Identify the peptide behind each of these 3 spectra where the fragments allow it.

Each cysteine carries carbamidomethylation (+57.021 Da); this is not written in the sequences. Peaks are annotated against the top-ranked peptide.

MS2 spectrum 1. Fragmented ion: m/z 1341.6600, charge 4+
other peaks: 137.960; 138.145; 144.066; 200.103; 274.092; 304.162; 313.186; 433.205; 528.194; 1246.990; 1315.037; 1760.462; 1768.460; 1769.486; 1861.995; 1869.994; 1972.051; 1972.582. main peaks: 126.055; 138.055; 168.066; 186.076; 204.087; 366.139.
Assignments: none made
Proposed peptide: no peptide assigned

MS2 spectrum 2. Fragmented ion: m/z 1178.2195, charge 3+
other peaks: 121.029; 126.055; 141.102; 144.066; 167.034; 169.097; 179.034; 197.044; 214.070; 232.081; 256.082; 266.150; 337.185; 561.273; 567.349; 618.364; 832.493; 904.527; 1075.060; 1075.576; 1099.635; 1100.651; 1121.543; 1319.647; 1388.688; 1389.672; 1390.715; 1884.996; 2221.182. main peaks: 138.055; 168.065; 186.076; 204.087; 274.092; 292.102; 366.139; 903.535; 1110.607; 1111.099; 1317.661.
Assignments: [(138.055, "oxonium HexNAc fragment"), (141.102, "a(2)"), (144.066, "oxonium HexNAc fragment"), (168.065, "oxonium HexNAc-2H2O"), (169.097, "b(2)"), (186.076, "oxonium HexNAc-H2O"), (204.087, "oxonium HexNAc"), (266.150, "b(3)"), (274.092, "oxonium NeuAc-H2O"), (292.102, "oxonium NeuAc"), (337.185, "b(4)"), (366.139, "oxonium HexHexNAc"), (561.273, "y(9)++"), (567.349, "int(PALTLA)"), (618.364, "b(7)"), (832.493, "b(9)"), (903.535, "b(10)"), (1075.060, "y(20)++"), (1099.635, "b(12)"), (1110.607, "Y0++"), (1111.099, "Y0++ 13C"), (1121.543, "y(9)"), (1317.661, "y(11)"), (1388.688, "y(12)")]
Proposed peptide: APPAPALTLAPVPSQYLCTPR, carrying O-linked sugar of composition HexNAc2Hex2NeuAc2 (+1312.455 Da) at an undetermined site [90%]

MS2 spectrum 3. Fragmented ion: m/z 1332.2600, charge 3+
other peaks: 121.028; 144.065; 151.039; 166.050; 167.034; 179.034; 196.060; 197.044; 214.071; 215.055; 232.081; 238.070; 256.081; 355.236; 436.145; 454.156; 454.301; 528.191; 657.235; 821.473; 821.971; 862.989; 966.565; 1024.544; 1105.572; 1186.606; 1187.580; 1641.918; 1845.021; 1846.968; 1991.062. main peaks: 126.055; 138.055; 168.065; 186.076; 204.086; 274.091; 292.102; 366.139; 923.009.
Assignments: [(138.055, "oxonium HexNAc fragment"), (144.065, "oxonium HexNAc fragment"), (168.065, "oxonium HexNAc-2H2O"), (186.076, "oxonium HexNAc-H2O"), (204.086, "oxonium HexNAc"), (274.091, "oxonium NeuAc-H2O"), (292.102, "oxonium NeuAc"), (355.236, "b(3)"), (366.139, "oxonium HexHexNAc"), (454.301, "b(4)"), (528.191, "oxonium Hex2HexNAc"), (657.235, "oxonium HexHexNAcNeuAc"), (821.473, "Y0++"), (821.971, "Y0++ 13C"), (923.009, "Y1++"), (966.565, "b(8)"), (1024.544, "Y2++"), (1105.572, "Y3++"), (1186.606, "Y4++"), (1641.918, "Y0"), (1845.021, "Y1"), (1991.062, "Y1+Fuc")]
Proposed peptide: LLQVVYLHSNN[+2350.8304]ITK at M+2 [90%]
Backbone bonds with an ion: 3 of 13
Protein match: Biglycan (BGN, P21810)
Order not fixed by the main ion series: L1-Q3, V5-H8, S9-K14

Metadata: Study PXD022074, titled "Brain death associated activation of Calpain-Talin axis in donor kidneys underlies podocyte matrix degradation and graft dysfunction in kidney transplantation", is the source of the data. The sample under study is from Homo sapiens. Cleaved with trypsin. Instrument for these spectra: Q Exactive HF.